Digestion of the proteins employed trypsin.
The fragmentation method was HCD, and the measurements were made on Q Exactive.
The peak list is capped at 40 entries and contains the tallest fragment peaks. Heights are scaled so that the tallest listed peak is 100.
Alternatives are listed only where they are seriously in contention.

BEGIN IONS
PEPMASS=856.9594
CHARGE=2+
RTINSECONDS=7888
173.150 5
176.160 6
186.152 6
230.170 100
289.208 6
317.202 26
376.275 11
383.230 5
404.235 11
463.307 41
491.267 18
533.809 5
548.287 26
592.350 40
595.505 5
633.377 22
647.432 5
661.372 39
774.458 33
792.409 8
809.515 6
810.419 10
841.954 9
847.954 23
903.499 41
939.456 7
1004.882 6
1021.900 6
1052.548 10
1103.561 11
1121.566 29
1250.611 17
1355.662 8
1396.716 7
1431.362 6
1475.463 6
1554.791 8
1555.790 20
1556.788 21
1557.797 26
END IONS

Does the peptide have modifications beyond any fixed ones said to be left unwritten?
Yes. The peptide carries the following: a TMT 6/10/11-plex tag on the N-terminus, dioxidation on W8 and a TMT 6/10/11-plex tag on K11.

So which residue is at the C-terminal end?
K = lysine.

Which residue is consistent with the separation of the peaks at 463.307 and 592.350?
The peaks are 129.043 apart, matching glutamate (E) with residue mass 129.043.

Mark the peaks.
whole tag 230.17 | b(7) 903.50 | y(2) 463.31 | y(3) 592.35 | b(5) 661.37 | b(6) 774.46 | b(8) 1121.57 | b(1) 317.20 | b(4) 548.29 | prec-H2O++ 847.95 | a(5) 633.38 | b(3) 491.27 | b(9) 1250.61 | y(1) 376.28 | b(2) 404.24 | b(8)-H2O 1103.56 | y(4) 810.42 | y(6) 1052.55 | y(4)-H2O 792.41 | y(10) 1396.72 | y(5) 939.46 | a(1) 289.21

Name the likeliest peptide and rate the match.
[+229.1629]-SSSGLLEW[+31.9898]ESK[+229.1629] (90%)